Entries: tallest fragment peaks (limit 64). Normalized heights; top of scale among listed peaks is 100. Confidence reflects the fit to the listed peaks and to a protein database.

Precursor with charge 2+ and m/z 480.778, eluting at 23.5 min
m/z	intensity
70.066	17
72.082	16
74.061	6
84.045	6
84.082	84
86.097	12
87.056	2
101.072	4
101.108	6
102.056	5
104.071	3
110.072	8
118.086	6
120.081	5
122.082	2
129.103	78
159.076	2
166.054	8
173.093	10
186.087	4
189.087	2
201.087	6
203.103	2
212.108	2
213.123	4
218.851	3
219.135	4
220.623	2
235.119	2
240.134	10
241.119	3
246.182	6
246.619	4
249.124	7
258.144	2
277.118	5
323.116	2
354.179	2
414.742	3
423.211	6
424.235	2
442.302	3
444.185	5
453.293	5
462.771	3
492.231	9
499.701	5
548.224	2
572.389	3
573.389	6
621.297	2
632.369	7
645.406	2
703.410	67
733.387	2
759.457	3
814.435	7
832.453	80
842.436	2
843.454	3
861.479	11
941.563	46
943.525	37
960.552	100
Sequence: KEAGRISTV - 98%
Elemental formula: C40H73N13O14
Theoretical neutral mass: 959.5400 Da
Protein: Transmembrane protein 161B (TMEM161B, Q8NDZ6)
Position in protein: 350-358
Taxon: Homo sapiens
Interpreted peaks:
118.086	y1
219.135	y2
632.369	y6
703.410	y7
832.453	y8
258.144	b2
814.435	y8-H2O
240.134	b2-H2O
241.119	b2-NH3
101.108	a1
960.552	precursor
72.082	V immonium
74.061	T immonium
84.045	E-H2O immonium
84.082	K-NH3 immonium
86.097	L/I immonium
102.056	E immonium

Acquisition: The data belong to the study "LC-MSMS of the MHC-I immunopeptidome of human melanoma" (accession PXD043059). The sample material stems from Homo sapiens. Experimental condition: extract: MHC class I immunoprecipitated peptides. Digestion protocol: none (no protease). Tandem mass spectra were obtained on orbitrap.